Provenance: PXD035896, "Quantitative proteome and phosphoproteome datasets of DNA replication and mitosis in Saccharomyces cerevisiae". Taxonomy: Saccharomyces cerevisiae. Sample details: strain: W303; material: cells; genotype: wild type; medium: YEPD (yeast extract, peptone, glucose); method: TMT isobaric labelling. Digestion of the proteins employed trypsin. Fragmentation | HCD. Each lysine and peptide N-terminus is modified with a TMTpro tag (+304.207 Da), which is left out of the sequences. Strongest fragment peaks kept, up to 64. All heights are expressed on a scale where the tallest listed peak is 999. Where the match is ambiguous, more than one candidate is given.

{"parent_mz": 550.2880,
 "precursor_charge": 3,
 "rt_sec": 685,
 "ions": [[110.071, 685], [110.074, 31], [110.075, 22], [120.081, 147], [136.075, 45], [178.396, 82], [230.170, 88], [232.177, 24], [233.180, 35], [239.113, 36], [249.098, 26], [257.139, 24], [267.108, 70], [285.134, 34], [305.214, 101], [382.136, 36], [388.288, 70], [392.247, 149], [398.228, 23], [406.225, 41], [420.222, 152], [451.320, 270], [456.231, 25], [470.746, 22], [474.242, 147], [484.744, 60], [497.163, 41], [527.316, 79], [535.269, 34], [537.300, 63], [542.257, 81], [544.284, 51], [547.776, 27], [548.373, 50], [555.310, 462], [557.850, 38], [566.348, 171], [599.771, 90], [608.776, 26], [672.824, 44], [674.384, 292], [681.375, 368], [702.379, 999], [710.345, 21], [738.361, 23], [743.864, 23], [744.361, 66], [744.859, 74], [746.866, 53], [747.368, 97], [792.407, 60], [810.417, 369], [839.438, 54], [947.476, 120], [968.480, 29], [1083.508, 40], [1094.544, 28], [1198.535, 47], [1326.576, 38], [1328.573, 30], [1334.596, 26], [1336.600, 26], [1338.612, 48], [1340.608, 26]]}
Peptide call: SYFHEDDK
Match probability: 0.99
PTMs: only the fixed ones | Share of listed intensity explained: 82% | Bonds covered: 7 of 7 | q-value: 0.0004 | From protein: Triosephosphate isomerase (TPI1, P00942) | Position in protein: 100-107 | Protein's organism: Saccharomyces cerevisiae | Neutral mass: 1647.842 Da
Explained peaks: 451.32 -> y1 | 566.35 -> y2 | 681.38 -> y3 | 810.42 -> y4 | 947.48 -> y5 | 474.24 -> y5^2 | 1094.54 -> y6 | 547.78 -> y6^2 | 392.25 -> b1 | 555.31 -> b2 | 702.38 -> b3 | 839.44 -> b4 | 420.22 -> b4^2 | 968.48 -> b5 | 484.74 -> b5^2 | 1083.51 -> b6 | 542.26 -> b6^2 | 1198.54 -> b7 | 599.77 -> b7^2 | 792.41 -> y4-H2O | 537.30 -> b2-H2O | 527.32 -> a2 | 674.38 -> a3 | 544.28 -> prec-H2O^3 | 239.11 -> int(HE-CO) | 249.10 -> int(HE-H2O) | 257.14 -> int(FH-CO) | 267.11 -> int(HE) | 285.13 -> int(FH) | 382.14 -> int(HED) | 497.16 -> int(HEDD) | 110.07 -> immonium H | 120.08 -> immonium F | 136.08 -> immonium Y | 305.21 -> whole tag